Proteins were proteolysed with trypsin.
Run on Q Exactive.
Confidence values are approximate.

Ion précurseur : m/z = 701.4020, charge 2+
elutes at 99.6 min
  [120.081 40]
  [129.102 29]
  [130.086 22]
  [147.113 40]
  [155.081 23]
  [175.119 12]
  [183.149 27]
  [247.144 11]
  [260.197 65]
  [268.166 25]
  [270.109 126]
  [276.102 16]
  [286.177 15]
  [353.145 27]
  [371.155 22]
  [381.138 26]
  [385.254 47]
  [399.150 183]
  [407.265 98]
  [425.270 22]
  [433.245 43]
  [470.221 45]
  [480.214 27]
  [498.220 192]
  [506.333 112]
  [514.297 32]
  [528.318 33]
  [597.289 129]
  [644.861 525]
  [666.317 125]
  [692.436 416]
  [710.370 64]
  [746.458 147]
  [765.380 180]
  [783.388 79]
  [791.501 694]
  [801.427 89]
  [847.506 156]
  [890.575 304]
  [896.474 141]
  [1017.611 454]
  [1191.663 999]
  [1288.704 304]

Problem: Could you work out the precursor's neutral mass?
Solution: 1400.789 Da = 2 × (m/z − 1.00728).

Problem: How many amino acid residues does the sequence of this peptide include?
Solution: 13 residues long.

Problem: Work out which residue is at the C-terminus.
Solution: Lysine (K)

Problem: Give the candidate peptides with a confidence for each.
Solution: IPGDQ(deam)VVSVVFIK [0.95]

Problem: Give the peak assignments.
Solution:
- 120.08: imm(F)
- 129.10: y1-H2O
- 130.09: y1-NH3
- 147.11: y1
- 155.08: internal PG
- 183.15: a2
- 247.14: internal VF
- 260.20: y2
- 268.17: b3
- 270.11: internal PGD
- 286.18: internal VVS
- 399.15: internal PGDQ(deam)
- 407.27: y3
- 433.25: internal SVVF
- 498.22: internal PGDQ(deam)V
- 506.33: y4
- 597.29: internal PGDQ(deam)VV
- 644.86: y12(2+)
- 692.44: y6
- 710.37: b7
- 791.50: y7
- 890.58: y8
- 896.47: b9
- 1191.66: y11
- 1288.70: y12

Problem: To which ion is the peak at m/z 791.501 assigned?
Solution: m/z 791.501 is assigned as y7, that is, the last 7 residues (VSVVFIK), charge 1+.